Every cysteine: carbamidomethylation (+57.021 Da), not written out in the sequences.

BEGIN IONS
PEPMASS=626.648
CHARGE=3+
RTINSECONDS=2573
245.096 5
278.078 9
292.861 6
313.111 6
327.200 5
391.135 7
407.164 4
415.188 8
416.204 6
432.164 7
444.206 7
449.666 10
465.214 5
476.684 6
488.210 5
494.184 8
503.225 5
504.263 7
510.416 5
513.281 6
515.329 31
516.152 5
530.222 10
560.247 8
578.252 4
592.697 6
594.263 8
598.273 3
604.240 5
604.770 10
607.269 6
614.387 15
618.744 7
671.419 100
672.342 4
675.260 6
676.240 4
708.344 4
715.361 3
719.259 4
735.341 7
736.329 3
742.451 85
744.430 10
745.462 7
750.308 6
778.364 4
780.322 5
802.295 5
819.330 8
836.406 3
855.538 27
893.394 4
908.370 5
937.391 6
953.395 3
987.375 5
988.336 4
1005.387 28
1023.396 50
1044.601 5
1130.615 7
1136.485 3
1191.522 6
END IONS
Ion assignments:
  515.329 y4
  614.387 y5
  671.419 y6
  742.451 y7
  855.538 y8
  530.222 b6
  750.308 b8
  1023.396 b11
  1136.485 b12
  313.111 b4-18
  675.260 b7-18
  819.330 b9-18
  1005.387 b11-18
  327.200 internal-VIN
Matches:
1. DGASAQYGSDAIAGVINLR (0.90)
PTMs: none
Theoretical neutral mass: 1876.9279 Da
Observed mass: 1876.922 Da

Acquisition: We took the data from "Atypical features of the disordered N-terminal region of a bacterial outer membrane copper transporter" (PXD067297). Species sampled: Caulobacter vibrioides NA1000. Sample details: strain: NA1000; medium: PYE. Proteolysis: trypsin. Instrument = timsTOF Pro.